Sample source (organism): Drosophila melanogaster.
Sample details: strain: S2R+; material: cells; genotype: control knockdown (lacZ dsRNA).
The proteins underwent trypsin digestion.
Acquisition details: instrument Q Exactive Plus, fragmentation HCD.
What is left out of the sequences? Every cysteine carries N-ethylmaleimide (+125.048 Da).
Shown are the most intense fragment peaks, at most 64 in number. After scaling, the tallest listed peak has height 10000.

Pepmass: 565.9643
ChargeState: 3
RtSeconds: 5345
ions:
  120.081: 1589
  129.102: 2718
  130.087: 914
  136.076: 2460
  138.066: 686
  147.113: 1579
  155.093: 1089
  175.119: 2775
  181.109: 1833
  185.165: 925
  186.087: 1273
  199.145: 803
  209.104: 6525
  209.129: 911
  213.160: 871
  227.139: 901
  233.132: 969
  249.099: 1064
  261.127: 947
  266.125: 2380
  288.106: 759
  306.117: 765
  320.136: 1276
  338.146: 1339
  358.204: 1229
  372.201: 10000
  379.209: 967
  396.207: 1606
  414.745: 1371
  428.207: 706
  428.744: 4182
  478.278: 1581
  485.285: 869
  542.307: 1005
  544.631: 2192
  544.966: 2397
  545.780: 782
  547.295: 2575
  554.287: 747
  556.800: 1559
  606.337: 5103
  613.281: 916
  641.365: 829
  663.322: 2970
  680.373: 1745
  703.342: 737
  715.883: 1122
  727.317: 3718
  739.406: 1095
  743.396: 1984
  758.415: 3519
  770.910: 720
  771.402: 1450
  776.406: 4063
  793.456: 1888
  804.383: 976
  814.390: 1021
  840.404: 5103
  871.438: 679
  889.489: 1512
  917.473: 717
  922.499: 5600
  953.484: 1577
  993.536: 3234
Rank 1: HQLVQHLINYM(ox)QR
P(correct): 0.99
Alternative assignments: n/a
Monoisotopic mass: 1694.8675 Da
Precursor error: +2.1 ppm
Intensity explained: 50%
Cleavages seen: 9 of 12
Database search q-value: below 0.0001
Stretches of unproven order: H1-Q2, Y10-Q12
Ions assigned: b6++ 372.20, b5+ 606.34, y6+ 840.40, b7++ 428.74, y6-CH4SO+ 776.41, y5+ 727.32, y5-CH4SO+ 663.32, y1+ 175.12, immonium Y 136.08, parent-CH4SO+++ 13C 544.97, b2+ 266.13, parent-CH4SO+++ 544.63, b6+ 743.40, b4+ 478.28, y7+ 953.48, y7-CH4SO+ 889.49, y12-NH3++ 771.40, y11++ 715.88, b2-NH3+ 249.10, b9++ 542.31, b3+ 379.21, y4+ 613.28, b8++ 485.29, y8++ 545.78